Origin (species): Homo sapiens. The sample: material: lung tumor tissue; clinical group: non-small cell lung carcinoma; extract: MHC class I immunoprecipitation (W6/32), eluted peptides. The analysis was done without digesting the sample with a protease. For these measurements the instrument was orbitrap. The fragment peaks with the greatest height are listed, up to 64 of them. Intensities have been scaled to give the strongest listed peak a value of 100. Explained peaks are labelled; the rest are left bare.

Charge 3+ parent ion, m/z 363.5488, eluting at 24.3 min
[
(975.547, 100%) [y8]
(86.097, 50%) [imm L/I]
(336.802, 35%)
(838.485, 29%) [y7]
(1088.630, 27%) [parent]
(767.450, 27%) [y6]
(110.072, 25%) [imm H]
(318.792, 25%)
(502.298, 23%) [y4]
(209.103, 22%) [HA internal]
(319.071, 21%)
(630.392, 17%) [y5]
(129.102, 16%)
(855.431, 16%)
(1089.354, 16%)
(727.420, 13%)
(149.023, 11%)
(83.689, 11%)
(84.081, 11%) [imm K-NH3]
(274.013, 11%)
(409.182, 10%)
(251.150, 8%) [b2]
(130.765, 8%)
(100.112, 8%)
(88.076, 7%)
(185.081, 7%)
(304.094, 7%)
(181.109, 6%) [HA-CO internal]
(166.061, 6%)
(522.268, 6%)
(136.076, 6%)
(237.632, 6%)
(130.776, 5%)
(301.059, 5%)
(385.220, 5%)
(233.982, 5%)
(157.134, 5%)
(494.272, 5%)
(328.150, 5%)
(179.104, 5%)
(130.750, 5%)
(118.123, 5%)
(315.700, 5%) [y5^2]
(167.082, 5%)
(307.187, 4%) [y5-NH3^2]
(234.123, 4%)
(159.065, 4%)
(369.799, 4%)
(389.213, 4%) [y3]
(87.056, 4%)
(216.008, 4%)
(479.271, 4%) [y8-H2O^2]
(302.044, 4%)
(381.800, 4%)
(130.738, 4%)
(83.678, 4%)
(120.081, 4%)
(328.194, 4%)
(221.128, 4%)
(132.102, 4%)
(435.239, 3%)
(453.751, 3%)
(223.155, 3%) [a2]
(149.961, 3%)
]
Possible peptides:
  LHAHKLRVD | 99%
Modified residues: none
Calculated mass: 1087.6251 Da
Matched intensity: 50%
Backbone bonds with an ion: 6 of 8
Measured neutral mass: 1087.625 Da
Order taken from the database: R7-D9